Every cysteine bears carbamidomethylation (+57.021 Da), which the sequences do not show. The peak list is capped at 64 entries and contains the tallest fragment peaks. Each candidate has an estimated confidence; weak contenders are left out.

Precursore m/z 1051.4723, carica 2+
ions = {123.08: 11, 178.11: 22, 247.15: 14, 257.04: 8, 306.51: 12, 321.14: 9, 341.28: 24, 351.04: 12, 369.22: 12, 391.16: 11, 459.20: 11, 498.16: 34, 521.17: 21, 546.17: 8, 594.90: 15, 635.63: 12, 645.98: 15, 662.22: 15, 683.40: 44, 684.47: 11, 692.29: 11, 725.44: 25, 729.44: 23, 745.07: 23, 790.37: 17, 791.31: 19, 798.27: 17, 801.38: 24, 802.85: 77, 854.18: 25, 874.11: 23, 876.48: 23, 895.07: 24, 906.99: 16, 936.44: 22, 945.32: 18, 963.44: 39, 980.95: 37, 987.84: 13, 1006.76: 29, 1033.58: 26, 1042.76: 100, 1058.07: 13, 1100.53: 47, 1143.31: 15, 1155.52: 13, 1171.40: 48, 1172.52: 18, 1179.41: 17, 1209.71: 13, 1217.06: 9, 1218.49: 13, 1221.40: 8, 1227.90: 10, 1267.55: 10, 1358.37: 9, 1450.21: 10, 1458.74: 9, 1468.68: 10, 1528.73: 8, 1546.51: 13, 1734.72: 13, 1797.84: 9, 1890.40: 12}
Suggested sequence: (ac)-YYEFGTQAHSNQIQSMR (fair, 80%)
Peak annotations: 178.11 a1, 341.28 a2, 351.04 b2-H2O, 369.22 b2, 498.16 b3, 521.17 y4, 729.44 y13++, 791.31 b13++, 802.85 y14++, 876.48 y7, 963.44 y8, 1042.76 precursor-H2O++, 1100.53 y9, 1171.40 y10, 1172.52 y10 13C, 1468.68 b12

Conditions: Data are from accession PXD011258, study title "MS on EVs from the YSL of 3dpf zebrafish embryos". Species: Danio rerio. Conditions of this sample: material: extracellular vesicles. Digestion: trypsin. Recorded with HCD fragmentation (instrument: LTQ Orbitrap). Fragment masses are of low resolution, good to about 0.5 m/z.